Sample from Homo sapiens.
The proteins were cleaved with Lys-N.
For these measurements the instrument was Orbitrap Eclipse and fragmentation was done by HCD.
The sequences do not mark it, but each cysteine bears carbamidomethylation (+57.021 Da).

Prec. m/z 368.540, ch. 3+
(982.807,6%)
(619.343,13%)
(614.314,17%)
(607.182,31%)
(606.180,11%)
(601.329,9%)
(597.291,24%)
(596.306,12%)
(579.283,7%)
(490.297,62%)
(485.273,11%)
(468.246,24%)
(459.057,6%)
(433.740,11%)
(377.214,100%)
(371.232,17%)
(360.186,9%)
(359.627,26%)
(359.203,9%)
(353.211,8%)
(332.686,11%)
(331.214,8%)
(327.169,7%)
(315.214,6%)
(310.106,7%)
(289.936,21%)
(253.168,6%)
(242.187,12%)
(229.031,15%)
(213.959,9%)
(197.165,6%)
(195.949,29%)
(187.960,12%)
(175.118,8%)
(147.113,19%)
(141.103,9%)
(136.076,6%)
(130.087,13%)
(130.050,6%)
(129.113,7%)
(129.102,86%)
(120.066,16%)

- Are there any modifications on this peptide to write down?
  No, none.

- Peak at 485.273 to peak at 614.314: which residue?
  For a gap of 129.041, the match is glutamate (E), with residue mass 129.043.

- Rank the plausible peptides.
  {"KLENELRTT": "99%"}

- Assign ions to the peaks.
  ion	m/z
y3	377.214
y4	490.297
b5-NH3	597.291
b4-NH3	468.246
b5	614.314
b3	371.232
y1	120.066
y5	619.343
b2	242.187
b5-H2O	596.306
b7-NH3^2	433.740
b4	485.273
y3-H2O	359.203
y5-H2O	601.329
y3-NH3	360.186
imm(R)	129.113

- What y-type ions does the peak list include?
  y1, y3, y4 and y5.